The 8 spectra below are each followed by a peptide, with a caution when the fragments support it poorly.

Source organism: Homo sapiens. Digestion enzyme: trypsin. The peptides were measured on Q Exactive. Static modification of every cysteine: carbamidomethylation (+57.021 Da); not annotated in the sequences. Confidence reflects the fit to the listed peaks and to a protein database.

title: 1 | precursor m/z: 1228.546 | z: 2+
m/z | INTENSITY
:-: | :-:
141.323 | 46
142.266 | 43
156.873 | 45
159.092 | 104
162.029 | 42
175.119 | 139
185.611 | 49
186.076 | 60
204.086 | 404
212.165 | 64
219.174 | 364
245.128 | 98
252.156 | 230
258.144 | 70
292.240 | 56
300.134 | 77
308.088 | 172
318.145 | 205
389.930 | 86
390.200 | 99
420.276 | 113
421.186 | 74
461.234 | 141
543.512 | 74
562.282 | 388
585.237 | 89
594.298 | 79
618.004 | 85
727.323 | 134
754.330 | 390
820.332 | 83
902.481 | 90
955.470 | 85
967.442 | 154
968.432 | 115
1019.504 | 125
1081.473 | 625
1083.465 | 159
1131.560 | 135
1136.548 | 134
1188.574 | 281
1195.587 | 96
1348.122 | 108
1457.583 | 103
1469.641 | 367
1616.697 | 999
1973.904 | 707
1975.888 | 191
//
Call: FSTM(+15.99)PFLFCN(+0.98)INNVCNFASR
How sure: 80%
Other contenders: something unlisted (20%)
Neutral mass: 2455.077 Da
Peak annotations:
mz,ion
175.119,y1+
594.298,y5+
754.330,y6+
967.442,y8+
1469.641,y12+
1616.697,y13+
1973.904,y16+
245.128,y2-NH3+
318.145,b3-H2O+

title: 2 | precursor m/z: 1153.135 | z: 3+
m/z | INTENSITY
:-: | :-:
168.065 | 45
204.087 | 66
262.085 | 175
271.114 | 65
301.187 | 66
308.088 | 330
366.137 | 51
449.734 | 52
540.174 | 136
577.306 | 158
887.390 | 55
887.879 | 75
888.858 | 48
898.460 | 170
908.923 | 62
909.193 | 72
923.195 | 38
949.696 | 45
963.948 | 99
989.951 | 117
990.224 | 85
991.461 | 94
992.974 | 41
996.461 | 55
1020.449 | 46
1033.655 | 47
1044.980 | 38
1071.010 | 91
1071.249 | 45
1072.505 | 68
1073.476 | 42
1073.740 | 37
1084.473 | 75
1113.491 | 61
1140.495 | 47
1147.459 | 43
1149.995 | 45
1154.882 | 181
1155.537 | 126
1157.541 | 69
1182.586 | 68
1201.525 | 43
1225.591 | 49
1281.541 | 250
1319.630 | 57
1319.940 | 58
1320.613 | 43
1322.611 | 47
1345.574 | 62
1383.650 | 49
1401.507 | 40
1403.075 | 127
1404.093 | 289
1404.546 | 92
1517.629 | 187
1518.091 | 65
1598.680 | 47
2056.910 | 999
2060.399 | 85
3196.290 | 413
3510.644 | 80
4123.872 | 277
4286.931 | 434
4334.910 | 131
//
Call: TCYDIDECSEQP(+15.99)SVCGSHTICNNHPGTFR
How sure: 15%
Other contenders: TCYDIDECSEQPSVCGSHTICNNHP(+15.99)GTFR (10%); TCYDIDECSEQPSVCGSH(+15.99)TICNNHPGTFR (10%); something unlisted (65%)
These differ only in where the modification sits.
Neutral mass: 3456.383 Da
Peak annotations for the leading candidate:
mz,ion
577.306,y5+
2056.910,y18+
1345.574,y23++
1403.075,y24++
3196.290,y27+
1598.680,y27++
262.085,b2+
540.174,b4+
1401.507,b11+
1518.091,b26++
1084.473,y9-H2O+
1020.449,y18-NH3++
1147.459,prec-NH3+++

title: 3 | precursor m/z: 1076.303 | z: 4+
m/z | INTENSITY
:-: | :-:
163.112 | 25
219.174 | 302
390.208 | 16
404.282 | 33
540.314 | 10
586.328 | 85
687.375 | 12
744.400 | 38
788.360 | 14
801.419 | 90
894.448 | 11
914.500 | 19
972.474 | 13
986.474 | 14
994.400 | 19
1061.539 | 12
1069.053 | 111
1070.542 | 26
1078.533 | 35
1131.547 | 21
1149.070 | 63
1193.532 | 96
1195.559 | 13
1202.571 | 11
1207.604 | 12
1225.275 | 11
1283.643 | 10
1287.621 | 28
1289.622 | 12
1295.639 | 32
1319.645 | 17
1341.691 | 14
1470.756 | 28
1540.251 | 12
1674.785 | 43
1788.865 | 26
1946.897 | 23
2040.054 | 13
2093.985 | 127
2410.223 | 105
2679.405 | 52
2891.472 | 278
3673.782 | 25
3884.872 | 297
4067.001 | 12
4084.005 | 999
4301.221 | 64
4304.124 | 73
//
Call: QGQIIYNWQGAQSTQDEVAASAILTAQLDEELGGTPVRSR with an M+1 precursor
How sure: 40%
Other contenders: QHSPIQVPM(+15.99)VAGSPLGATQTCNKVRCVVPQTTVILNNDR (5%); something unlisted (55%)
The fragments do not clearly separate these candidates.
Neutral mass: 4301.183 Da (M+1 peak)
Peak annotations for the leading candidate:
mz,ion
540.314,b5+
1131.547,b9+
986.474,b8-NH3+

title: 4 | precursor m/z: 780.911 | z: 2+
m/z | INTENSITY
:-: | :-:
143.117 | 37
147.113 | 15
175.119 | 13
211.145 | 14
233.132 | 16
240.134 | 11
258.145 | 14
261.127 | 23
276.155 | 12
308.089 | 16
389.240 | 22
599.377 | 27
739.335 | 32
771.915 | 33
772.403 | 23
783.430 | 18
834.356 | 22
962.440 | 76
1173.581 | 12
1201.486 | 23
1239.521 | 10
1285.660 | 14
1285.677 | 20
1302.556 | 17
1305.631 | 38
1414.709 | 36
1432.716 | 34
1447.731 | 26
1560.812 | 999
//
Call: unknown
Neutral mass: 1559.807 Da

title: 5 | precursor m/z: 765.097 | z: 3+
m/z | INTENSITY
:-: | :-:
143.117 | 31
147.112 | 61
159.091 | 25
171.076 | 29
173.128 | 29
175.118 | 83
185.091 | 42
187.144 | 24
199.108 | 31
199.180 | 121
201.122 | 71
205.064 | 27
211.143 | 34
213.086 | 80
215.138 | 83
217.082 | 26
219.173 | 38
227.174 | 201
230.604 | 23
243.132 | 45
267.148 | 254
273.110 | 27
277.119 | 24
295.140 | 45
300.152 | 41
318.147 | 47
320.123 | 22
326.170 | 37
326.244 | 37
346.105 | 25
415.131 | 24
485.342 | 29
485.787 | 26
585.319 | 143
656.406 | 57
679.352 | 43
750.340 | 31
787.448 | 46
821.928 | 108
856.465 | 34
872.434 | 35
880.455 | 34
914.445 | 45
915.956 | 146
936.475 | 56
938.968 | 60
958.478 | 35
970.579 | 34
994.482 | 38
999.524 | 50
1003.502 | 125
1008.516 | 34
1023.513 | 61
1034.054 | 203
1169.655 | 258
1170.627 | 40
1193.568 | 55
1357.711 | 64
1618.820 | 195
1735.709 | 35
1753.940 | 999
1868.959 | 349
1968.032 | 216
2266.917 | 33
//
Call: LLVVDPETDEQLQK(+14.02)LGVQVR
How sure: 20%
Other contenders: LLVVDPETDE(+14.02)QLQKLGVQVR (5%); LLVVDPE(+14.02)TDEQLQKLGVQVR (5%); LLVVDPETD(+14.02)EQLQKLGVQVR (5%); something unlisted (65%)
These differ only in where the modification sits.
Neutral mass: 2292.269 Da
Peak annotations for the leading candidate:
mz,ion
175.118,y1+
1753.940,y15+
1868.959,y16+
1968.032,y17+
1034.054,y18++
227.174,b2+
326.244,b3+
199.180,a2+
185.091,internal DP-CO
213.086,internal DP
217.082,internal TD

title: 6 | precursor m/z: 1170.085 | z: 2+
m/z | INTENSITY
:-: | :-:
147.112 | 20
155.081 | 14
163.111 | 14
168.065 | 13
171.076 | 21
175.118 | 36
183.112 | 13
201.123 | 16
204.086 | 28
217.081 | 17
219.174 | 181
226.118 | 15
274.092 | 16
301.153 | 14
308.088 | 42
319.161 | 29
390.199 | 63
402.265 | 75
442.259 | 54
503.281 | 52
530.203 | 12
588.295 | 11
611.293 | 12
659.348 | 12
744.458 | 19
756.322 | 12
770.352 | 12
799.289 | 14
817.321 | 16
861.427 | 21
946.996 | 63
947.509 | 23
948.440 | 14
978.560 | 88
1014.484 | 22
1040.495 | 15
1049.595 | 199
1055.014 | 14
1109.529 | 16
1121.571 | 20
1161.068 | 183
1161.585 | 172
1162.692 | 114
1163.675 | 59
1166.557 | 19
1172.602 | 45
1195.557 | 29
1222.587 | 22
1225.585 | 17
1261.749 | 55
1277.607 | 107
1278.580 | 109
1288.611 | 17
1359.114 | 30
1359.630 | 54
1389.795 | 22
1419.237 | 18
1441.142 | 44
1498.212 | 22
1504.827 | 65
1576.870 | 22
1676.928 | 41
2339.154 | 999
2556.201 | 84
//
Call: ETTDTDTADQVIASFK(+14.02)VLAGDK
How sure: 90%
Mods: methylation on K16; Elemental formula: C100H163N25O39; Monoisotopic mass: 2338.1540 Da; Neutral mass: 2338.155 Da; Order not fixed by the main ion series: E1-D4, T5-D6, T7-A8, S14-F15, K16-V17, G20-D21
Peak annotations:
mz,ion
147.112,y1+
319.161,y3+
390.199,y4+
503.281,y5+
744.458,y7+
978.560,y9+
1049.595,y10+
1162.692,y11+
1261.749,y12+
1389.795,y13+
1504.827,y14+
1676.928,y16+
946.996,y18++
301.153,y3-H2O+
530.203,b5-H2O+
817.321,b8-H2O+
1161.068,prec-H2O++
1161.585,prec-NH3++
2339.154,prec+

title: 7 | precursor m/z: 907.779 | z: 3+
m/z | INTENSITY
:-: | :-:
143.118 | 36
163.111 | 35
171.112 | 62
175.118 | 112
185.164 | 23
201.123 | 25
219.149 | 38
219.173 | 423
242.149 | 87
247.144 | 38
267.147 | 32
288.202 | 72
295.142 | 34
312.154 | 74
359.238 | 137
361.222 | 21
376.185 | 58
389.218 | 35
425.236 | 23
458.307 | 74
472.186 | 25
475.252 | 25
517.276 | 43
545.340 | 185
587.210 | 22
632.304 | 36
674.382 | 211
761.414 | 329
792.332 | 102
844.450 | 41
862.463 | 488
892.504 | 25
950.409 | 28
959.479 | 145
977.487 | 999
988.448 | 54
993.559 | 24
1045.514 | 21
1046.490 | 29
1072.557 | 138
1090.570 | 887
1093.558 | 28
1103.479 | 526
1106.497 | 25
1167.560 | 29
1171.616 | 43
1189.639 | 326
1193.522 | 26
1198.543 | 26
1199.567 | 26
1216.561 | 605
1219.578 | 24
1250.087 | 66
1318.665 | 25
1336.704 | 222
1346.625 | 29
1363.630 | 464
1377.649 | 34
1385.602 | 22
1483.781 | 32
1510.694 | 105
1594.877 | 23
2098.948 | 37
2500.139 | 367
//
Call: AVAFQDCPVDLFFVLDTSESVALR and a sodium ion in place of a proton (+21.982 Da), position not fixed by the fragments
How sure: 90%
Neutral mass: 2720.315 Da
Peak annotations:
mz,ion
175.118,y1+
288.202,y2+
359.238,y3+
458.307,y4+
545.340,y5+
674.382,y6+
761.414,y7+
862.463,y8+
977.487,y9+
1090.570,y10+
1189.639,y11+
1336.704,y12+
1483.781,y13+
1045.514,y18++
171.112,b2+
242.149,b3+
389.218,b4+
517.276,b5+
632.304,b6+
792.332,b7+
988.448,b9+
1385.602,b12+
844.450,y8-H2O+
959.479,y9-H2O+
1072.557,y10-H2O+
1171.616,y11-H2O+
143.118,a2+
361.222,a4+
219.149,internal FV-CO
247.144,internal FV
267.147,internal FF-CO
295.142,internal FF
472.186,internal DCPV
475.252,internal FVLD

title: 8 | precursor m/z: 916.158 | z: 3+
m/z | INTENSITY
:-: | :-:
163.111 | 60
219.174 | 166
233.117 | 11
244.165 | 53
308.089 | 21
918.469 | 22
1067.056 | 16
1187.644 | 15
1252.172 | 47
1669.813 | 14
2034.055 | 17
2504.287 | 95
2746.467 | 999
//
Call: unidentified
Neutral mass: 2745.452 Da